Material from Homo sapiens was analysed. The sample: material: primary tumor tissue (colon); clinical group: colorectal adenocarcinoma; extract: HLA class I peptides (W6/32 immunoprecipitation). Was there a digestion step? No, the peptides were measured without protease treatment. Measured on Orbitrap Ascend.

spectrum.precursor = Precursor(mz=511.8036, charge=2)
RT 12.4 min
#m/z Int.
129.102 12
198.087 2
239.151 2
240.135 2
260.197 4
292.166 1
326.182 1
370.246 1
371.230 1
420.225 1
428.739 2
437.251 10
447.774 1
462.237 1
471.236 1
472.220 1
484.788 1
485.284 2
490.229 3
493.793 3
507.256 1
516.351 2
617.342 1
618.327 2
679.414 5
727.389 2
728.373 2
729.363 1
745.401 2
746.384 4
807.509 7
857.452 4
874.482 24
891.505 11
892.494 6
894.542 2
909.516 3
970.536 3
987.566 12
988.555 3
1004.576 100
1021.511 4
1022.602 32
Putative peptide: QSKYKQKL
P(correct): 99%
Could also be: -
PTMs: none
Backbone bonds with an ion: 6 of 7
From protein: Epithelial-stromal interaction protein 1 (EPSTI1, Q96J88)
Peak assignments:
1022.602 precursor
874.482 b7-NH3
891.505 b7
437.251 b7-H2O++
807.509 y6
679.414 y5
746.384 b6-NH3
260.197 y2
490.229 b4-NH3
198.087 b2-H2O
618.327 b5-NH3
894.542 y7
516.351 y4
745.401 b6-H2O
370.246 y3-H2O
326.182 b3-H2O
420.225 int. YKQ
447.774 y7++
617.342 b5-H2O
371.230 y3-NH3
507.256 b4